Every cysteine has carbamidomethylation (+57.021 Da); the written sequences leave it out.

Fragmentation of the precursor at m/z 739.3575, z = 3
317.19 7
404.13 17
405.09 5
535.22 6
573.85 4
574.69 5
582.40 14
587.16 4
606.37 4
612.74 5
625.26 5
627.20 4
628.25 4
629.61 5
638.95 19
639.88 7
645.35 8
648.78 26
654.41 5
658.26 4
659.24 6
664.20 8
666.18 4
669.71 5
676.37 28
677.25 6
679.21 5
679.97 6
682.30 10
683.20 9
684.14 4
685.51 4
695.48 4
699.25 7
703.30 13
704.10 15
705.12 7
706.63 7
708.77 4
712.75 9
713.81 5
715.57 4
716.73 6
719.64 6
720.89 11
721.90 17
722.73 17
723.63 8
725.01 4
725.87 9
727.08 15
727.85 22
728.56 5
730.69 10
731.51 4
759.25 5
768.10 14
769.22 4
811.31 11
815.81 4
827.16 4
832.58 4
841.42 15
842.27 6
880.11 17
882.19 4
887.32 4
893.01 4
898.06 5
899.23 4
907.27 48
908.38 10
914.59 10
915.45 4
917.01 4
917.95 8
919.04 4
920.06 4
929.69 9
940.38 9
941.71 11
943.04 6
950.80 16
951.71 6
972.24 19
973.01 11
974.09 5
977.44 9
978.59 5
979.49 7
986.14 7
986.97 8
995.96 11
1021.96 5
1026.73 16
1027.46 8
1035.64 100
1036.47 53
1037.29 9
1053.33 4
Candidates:
1. RATGQEYDELLEEFMSAVK (99%)
Calculated monoisotopic mass: 2215.0467 Da
Precursor error: +1.8 ppm
Explained intensity: 33%
Cleavages seen: 9 of 18
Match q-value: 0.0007
Ion assignments: y3 = 317.19, y4 = 404.13, y5 = 535.22, y6 = 682.30, y7 = 811.31, y8 = 940.38, y11²⁺ = 648.78, b10²⁺ = 582.40, b11²⁺ = 638.95, b12²⁺ = 703.30, b13²⁺ = 768.10, b14²⁺ = 841.42, b15²⁺ = 907.27, b16²⁺ = 950.80, b18²⁺ = 1035.64, y4 isotope = 405.09

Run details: The digesting enzyme was trypsin. The experiment used CID for fragmentation. The fragment scans are low resolution (about ±0.5 m/z).